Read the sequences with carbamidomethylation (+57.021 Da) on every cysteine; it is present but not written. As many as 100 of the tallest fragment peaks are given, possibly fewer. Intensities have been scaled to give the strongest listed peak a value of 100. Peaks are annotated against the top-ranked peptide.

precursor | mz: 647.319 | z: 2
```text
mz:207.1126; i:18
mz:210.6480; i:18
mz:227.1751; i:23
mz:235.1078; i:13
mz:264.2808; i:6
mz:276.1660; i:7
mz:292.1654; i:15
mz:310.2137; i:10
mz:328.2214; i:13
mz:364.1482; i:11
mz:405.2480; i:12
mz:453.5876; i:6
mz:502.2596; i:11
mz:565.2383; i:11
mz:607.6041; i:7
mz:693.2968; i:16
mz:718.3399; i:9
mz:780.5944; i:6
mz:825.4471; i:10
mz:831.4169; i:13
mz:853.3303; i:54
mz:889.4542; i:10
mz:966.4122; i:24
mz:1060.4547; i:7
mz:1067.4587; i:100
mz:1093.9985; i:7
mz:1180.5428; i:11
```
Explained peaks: 276.1660 [y2]; 502.2596 [y4]; 718.3399 [y6]; 831.4169 [y7]; 235.1078 [b2]; 364.1482 [b3]; 207.1126 [a2]
Match: AYEVLSEPETR, 99%
Elemental formula: C56H88N14O21 | Cleavages seen: 6 of 10 | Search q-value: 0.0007 | Source protein: Chaperone protein DnaJ (dnaJ, B1XQF6) | Protein positions: 51-61

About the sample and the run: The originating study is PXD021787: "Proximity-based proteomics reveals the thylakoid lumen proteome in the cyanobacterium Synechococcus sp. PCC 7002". The study covers Synechococcus sp. and Picosynechococcus sp. PCC 7002. Sample details: strain: PCC 7002; material: cells; medium: A+ medium, 37 °C, continuous light; treatment: biotin-phenol 2.5 mM 30 min then H2O2 10 mM 1 min (APEX2 labelling); extract: streptavidin enrichment of biotinylated proteins, on-bead trypsin digest. Protease: trypsin. The mass spectrometer used for acquisition was Q Exactive HF-X. The software merged each recognised isotope cluster into one peak at charge 1.